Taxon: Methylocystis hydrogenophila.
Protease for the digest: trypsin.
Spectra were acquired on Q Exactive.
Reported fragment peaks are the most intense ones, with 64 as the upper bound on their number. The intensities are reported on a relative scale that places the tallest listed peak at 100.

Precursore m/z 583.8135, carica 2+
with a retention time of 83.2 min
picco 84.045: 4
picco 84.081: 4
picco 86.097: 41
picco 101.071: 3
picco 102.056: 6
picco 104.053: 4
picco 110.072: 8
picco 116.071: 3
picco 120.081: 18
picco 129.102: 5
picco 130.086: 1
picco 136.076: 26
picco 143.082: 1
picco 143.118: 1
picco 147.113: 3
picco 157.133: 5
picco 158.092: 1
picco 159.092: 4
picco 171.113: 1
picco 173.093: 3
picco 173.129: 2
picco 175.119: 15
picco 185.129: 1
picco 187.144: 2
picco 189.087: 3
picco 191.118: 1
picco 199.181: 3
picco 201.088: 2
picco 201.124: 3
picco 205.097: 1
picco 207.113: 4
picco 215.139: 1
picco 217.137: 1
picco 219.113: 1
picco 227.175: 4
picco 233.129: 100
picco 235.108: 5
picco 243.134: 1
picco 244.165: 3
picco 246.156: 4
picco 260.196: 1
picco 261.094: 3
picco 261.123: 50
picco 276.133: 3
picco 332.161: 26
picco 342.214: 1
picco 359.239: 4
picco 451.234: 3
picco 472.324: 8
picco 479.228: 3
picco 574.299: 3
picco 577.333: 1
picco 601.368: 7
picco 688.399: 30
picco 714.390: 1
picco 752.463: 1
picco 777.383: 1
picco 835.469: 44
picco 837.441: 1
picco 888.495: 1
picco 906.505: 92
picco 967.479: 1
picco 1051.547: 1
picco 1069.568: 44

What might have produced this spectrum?
* PYAFSELLAR, 0.99

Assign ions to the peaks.
175.119 is y1, 246.156 is y2, 359.239 is y3, 472.324 is y4, 601.368 is y5, 688.399 is y6, 835.469 is y7, 906.505 is y8, 1069.568 is y9, 261.123 is b2, 332.161 is b3, 479.228 is b4, 158.092 is y1-17, 342.214 is y3-17, 888.495 is y8-18, 233.129 is a2, 451.234 is a4, 157.133 is internal LA-28, 185.129 is internal LA, 191.118 is internal AF-28, 199.181 is internal LL-28, 207.113 is internal YA-28, 215.139 is internal EL-28, 219.113 is internal AF, 227.175 is internal LL, 235.108 is internal YA, 243.134 is internal EL, 84.045 is E-18 immonium, 86.097 is L/I immonium, 102.056 is E immonium, 120.081 is F immonium, 136.076 is Y immonium

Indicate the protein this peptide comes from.
DNA-binding response regulator (LMG27198_29630, A0A9W6GVS0, Methylocystis echinoides), residues 106 to 115; it is shared, with other genes numbering 2.